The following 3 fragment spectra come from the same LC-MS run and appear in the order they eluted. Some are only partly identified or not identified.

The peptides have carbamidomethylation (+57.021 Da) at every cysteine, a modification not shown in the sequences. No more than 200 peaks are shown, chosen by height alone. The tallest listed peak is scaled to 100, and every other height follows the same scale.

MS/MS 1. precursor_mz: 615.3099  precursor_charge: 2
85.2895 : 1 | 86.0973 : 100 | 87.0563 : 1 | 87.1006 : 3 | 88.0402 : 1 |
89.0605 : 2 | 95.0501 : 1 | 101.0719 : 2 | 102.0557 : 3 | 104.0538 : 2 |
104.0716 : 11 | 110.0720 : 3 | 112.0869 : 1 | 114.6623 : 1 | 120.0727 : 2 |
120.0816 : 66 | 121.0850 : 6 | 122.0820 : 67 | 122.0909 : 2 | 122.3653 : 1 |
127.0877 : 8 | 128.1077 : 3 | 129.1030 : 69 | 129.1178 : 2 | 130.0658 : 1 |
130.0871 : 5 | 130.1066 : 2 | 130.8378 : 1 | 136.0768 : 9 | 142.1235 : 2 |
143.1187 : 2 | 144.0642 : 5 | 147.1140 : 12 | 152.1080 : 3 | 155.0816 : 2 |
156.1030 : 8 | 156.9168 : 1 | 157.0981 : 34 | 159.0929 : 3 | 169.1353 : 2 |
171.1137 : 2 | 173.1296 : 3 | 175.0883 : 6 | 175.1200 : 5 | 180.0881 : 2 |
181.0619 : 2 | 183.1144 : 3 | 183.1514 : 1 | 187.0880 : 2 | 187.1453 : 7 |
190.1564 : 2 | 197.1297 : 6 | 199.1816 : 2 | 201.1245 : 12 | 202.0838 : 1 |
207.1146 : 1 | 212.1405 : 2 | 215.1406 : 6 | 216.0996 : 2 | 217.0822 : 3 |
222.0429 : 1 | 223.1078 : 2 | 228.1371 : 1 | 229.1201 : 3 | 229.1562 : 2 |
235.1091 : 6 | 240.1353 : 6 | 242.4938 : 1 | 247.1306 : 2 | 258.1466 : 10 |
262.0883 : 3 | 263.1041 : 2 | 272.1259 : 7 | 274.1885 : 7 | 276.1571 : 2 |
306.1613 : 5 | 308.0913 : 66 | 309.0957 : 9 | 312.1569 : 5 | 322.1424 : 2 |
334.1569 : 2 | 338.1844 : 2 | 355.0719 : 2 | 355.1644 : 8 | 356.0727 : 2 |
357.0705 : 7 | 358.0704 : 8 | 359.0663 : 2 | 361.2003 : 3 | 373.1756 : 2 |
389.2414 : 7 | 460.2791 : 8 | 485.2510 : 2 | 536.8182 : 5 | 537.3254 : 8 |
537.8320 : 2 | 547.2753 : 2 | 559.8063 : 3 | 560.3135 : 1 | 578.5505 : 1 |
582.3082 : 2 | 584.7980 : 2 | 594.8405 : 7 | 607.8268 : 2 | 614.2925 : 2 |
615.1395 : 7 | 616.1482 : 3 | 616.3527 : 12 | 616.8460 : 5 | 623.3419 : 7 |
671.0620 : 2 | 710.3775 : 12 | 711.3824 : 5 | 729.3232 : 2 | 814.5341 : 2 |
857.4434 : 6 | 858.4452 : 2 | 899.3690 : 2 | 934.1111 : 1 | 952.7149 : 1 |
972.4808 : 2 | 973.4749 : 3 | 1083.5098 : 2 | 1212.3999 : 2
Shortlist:
#1 [Carbamyl]-LTDFSYALEK, good, 90%
PTMs: carbamylation on the N-terminus; Theoretical neutral mass: 1228.5976 Da; Precursor mass error: +6.2 ppm; Residues whose order the peaks leave open: none
Matched peaks: 147.1140 y1+, 276.1571 y2+, 389.2414 y3+, 460.2791 y4+, 623.3419 y5+, 710.3775 y6+, 857.4434 y7+, 972.4808 y8+, 157.0981 b1+, 258.1466 b2+, 373.1756 b3+, 1083.5098 b9+, 130.0871 y1-NH3+, 240.1353 b2-H2O+, 355.1644 b3-H2O+, 129.1030 a1+, 207.1146 FS-CO internal, 217.0822 TD internal, 235.1091 FS internal, 263.1041 DF internal, 322.1424 SYA internal, 86.0973 immonium L/I, 88.0402 immonium D, 102.0557 immonium E, 120.0816 immonium F, 136.0768 immonium Y, 87.1006 immonium L/I 13C, 121.0850 immonium F 13C, 711.3824 y6+ 13C, 858.4452 y7+ 13C

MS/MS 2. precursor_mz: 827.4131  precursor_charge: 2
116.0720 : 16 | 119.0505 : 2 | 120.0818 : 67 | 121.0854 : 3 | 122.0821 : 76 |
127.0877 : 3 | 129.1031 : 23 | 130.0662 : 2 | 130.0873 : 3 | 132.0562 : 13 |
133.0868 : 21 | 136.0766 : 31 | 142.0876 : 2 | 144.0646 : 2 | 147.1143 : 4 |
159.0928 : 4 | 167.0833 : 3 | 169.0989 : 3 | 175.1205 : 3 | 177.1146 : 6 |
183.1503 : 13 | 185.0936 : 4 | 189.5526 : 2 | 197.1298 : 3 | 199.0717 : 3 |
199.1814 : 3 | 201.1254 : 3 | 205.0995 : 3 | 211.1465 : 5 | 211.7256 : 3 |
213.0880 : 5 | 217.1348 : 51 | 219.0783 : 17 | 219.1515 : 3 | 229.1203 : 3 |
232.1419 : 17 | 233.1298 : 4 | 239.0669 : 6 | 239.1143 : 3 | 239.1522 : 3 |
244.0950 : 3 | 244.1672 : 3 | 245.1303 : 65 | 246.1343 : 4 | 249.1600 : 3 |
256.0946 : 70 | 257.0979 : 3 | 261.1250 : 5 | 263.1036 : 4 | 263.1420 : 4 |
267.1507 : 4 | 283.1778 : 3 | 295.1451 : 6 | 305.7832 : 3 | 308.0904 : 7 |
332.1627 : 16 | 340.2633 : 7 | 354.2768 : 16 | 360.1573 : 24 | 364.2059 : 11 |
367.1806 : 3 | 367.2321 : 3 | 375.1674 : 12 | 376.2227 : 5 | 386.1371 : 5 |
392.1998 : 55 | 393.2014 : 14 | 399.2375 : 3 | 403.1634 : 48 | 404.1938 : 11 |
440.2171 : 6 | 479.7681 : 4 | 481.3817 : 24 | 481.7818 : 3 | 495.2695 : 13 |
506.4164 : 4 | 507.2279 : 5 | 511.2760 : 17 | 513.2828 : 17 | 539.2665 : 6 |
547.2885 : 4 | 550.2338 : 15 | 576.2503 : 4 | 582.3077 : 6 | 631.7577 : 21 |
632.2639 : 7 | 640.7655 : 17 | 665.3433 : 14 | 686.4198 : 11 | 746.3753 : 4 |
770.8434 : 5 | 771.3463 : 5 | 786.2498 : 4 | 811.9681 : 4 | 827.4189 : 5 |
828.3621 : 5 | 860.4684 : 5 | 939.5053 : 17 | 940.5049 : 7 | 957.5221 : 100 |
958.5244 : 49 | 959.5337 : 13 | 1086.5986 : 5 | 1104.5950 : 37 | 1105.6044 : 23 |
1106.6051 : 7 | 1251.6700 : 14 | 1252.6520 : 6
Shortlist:
#1 [Carbamyl]-DPFFFPSFIHTQK, tentative, 40%
Matched peaks: 147.1143 y1+, 376.2227 y3+, 513.2828 y4+, 860.4684 y7+, 957.5221 y8+, 1104.5950 y9+, 1251.6700 y10+, 256.0946 b2+, 403.1634 b3+, 550.2338 b4+, 129.1031 y1-H2O+, 130.0873 y1-NH3+, 495.2695 y4-H2O+, 939.5053 y8-H2O+, 375.1674 a3+, 827.4189 precursor++, 332.1627 FPS internal, 392.1998 PFF internal, 539.2665 PFFF internal, 582.3077 PSFIH internal, 120.0818 immonium F, 121.0854 immonium F 13C, 257.0979 b2+ 13C, 393.2014 PFF internal 13C, 940.5049 y8-H2O+ 13C, 958.5244 y8+ 13C, 959.5337 y8+ 13C2, 1105.6044 y9+ 13C, 1106.6051 y9+ 13C2

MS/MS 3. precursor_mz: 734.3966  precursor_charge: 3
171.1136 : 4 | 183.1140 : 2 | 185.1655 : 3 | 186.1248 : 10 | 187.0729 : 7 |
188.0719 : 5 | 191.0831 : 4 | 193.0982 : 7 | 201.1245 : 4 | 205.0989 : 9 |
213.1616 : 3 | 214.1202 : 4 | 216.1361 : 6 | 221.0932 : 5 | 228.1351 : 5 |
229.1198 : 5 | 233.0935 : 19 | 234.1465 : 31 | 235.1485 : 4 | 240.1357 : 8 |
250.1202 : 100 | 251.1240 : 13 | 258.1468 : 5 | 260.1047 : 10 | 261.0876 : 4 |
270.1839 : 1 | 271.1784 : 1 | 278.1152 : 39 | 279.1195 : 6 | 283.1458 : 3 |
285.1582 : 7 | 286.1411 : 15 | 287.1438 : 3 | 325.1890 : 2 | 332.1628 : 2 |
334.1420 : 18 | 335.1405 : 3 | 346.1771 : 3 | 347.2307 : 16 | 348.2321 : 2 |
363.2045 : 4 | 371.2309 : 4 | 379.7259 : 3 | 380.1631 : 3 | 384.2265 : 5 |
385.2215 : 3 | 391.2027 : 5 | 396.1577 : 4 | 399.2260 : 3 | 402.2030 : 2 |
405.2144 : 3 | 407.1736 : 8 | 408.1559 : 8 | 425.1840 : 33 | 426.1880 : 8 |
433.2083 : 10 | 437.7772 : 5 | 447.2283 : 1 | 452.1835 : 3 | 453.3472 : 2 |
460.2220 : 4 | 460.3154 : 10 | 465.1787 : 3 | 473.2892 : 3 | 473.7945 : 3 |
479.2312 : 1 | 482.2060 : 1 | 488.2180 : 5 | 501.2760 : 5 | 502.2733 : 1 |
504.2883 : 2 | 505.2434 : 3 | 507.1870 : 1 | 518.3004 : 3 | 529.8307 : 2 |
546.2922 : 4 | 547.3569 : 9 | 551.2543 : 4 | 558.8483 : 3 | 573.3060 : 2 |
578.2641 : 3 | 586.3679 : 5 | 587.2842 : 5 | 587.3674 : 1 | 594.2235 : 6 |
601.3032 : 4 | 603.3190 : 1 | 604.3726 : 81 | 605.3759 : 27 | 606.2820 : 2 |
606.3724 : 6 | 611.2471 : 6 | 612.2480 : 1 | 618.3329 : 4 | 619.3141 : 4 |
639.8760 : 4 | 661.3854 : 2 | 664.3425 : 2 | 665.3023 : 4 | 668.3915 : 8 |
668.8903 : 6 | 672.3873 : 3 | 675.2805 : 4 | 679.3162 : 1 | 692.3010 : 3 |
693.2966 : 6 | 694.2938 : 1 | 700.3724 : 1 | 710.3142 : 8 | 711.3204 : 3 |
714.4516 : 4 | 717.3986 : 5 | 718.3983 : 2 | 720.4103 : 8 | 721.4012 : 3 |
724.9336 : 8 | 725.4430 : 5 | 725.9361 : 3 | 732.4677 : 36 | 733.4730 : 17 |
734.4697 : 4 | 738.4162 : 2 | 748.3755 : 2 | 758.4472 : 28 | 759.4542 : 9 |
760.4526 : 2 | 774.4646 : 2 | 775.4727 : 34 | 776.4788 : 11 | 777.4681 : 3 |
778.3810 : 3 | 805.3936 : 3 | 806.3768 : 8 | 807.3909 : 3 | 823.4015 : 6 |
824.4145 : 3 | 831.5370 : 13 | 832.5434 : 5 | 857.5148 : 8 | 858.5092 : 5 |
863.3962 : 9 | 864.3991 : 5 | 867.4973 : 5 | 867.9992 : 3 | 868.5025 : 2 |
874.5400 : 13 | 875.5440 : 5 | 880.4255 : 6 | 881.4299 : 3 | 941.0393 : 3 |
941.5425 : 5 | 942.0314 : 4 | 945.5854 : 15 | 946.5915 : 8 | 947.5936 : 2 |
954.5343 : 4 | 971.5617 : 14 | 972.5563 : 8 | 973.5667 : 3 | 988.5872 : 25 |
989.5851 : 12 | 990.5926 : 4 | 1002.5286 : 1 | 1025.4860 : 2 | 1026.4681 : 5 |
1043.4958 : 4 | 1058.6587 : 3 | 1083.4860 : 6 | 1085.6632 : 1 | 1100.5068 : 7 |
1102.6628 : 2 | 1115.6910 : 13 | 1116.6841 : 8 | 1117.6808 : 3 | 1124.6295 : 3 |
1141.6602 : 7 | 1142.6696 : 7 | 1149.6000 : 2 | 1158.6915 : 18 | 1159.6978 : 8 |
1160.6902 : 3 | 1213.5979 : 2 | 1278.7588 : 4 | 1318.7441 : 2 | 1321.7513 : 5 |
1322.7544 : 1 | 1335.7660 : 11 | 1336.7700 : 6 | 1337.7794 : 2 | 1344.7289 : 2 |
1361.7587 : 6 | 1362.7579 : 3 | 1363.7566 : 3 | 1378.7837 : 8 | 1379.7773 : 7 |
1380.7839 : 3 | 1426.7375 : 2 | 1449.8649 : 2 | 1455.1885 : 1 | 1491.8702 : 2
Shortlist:
#1 NYFGEVLGYGLNVK[Carbamyl]GSLLSK, good, 90%
PTMs: carbamylation on K14; Theoretical neutral mass: 2200.1528 Da; Precursor mass error: +6.9 ppm; Residues whose order the peaks leave open: N1-Y2, S19-K20
Matched peaks: 234.1465 y2+, 347.2307 y3+, 460.3154 y4+, 547.3569 y5+, 604.3726 y6+, 775.4727 y7+, 874.5400 y8+, 437.7772 y8++, 988.5872 y9+, 1158.6915 y11+, 1321.7513 y12+, 661.3854 y12++, 1378.7837 y13+, 1491.8702 y14+, 278.1152 b2+, 425.1840 b3+, 482.2060 b4+, 611.2471 b5+, 710.3142 b6+, 823.4015 b7+, 880.4255 b8+, 1043.4958 b9+, 1100.5068 b10+, 1213.5979 b11+, 216.1361 y2-H2O+, 586.3679 y6-H2O+, 758.4472 y7-NH3+, 379.7259 y7-NH3++, 857.5148 y8-NH3+, 971.5617 y9-NH3+, 1141.6602 y11-NH3+, 1361.7587 y13-NH3+, 260.1047 b2-H2O+, 261.0876 b2-NH3+, 407.1736 b3-H2O+, 408.1559 b3-NH3+, 465.1787 b4-NH3+, 594.2235 b5-NH3+, 692.3010 b6-H2O+, 693.2966 b6-NH3+, 805.3936 b7-H2O+, 806.3768 b7-NH3+, 863.3962 b8-NH3+, 1025.4860 b9-H2O+, 1026.4681 b9-NH3+, 1083.4860 b10-NH3+, 250.1202 a2+, 171.1136 LG internal, 183.1140 SL-H2O internal, 185.1655 VL-CO internal, 186.1248 NV-CO internal, 187.0729 GE internal, 193.0982 GY-CO internal, 201.1245 SL internal, 205.0989 FG internal, 213.1616 VL internal, 214.1202 NV internal, 221.0932 GY internal, 228.1351 LN internal, 229.1198 EV internal, 240.1357 GSL-H2O internal, 258.1468 GSL internal, 270.1839 VLG internal, 271.1784 VK[Carbamyl] internal, 285.1582 GLN internal, 286.1411 GEV internal, 334.1420 FGE internal, 371.2309 GSLL internal, 384.2265 GLNV internal, 385.2215 NVK[Carbamyl] internal, 391.2027 LGYG internal, 399.2260 GEVL internal, 433.2083 FGEV internal, 235.1485 y2+ 13C, 251.1240 a2+ 13C, 279.1195 b2+ 13C, 287.1438 GEV internal 13C, 348.2321 y3+ 13C, 426.1880 b3+ 13C, 587.3674 y6-H2O+ 13C, 605.3759 y6+ 13C, 612.2480 b5+ 13C, 694.2938 b6-NH3+ 13C, 711.3204 b6+ 13C, 759.4542 y7-NH3+ 13C, 760.4526 y7-NH3+ 13C2, 776.4788 y7+ 13C, 864.3991 b8-NH3+ 13C, 875.5440 y8+ 13C, 881.4299 b8+ 13C, 989.5851 y9+ 13C, 990.5926 y9+ 13C2, 1142.6696 y11-NH3+ 13C, 1159.6978 y11+ 13C, 1322.7544 y12+ 13C, 1362.7579 y13-NH3+ 13C, 1363.7566 y13-NH3+ 13C2, 1379.7773 y13+ 13C, 1380.7839 y13+ 13C2

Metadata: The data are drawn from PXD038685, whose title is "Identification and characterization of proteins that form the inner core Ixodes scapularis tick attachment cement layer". Species listed for the study: Ixodes scapularis and Oryctolagus cuniculus. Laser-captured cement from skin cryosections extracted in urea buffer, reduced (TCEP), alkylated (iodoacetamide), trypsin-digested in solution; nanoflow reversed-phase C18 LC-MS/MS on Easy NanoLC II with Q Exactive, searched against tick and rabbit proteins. Recorded for this sample: extract: urea protein extract, trypsin digest. Proteolysis was carried out with trypsin. The mass spectrometer used for acquisition was Q Exactive HF.